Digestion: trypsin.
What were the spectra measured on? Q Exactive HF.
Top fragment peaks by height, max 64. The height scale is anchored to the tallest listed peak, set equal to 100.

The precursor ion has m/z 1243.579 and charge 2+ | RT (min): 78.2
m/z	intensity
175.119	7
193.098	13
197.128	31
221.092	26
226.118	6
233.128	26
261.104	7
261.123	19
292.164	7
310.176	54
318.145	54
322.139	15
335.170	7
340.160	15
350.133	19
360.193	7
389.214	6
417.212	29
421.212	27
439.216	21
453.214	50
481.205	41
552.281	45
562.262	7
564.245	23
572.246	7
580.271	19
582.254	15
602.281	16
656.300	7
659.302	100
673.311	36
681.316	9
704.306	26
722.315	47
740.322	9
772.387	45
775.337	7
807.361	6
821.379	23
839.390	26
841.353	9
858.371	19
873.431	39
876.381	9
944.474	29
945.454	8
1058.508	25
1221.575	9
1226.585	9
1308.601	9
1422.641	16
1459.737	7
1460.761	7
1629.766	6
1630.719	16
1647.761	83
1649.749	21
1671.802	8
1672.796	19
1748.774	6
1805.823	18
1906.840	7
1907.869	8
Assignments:
y2+ +YK 310.176
y3+ +E 439.216
y4+ +Y 602.281
y5+ +G 659.302
y6+ +I 772.387
y7+ +T 873.431
y8+ +A 944.474
y9+ +N 1058.508
y10+ +Y 1221.575
y11+ +S 1308.601
y12+ +N 1422.641
y14+ +PQ 1647.761
y16+ +GT 1805.823
b2+ +VP 197.128
b3+ +Y 360.193
b4+ +G 417.212
b5+ +Y 580.271
b6+ +T 681.316
b8+ +GT 839.390
y2-H2O+ 292.164
y3-H2O+ 421.212
y14-H2O+ 1629.766
y14-NH3+ 1630.719
b5-H2O+ 562.262
b8-H2O+ 821.379
a4+ 389.214
a5+ 552.281
internal YG-CO 193.098
internal YG 221.092
internal PQ 226.118
internal PY-CO 233.128
internal PY 261.123
internal PYG 318.145
internal GYT 322.139
internal PQN 340.160
internal GYE 350.133
internal PYGY 481.205
internal PYGYT 582.254
Peptide: VPYGYTGTPQNSYNATIGYEYK
How sure: 99%
Close rivals: -
Chemical formula: C114H160N26O37; Calculated monoisotopic mass: 2485.1438 Da; Cleavages seen: 17 of 21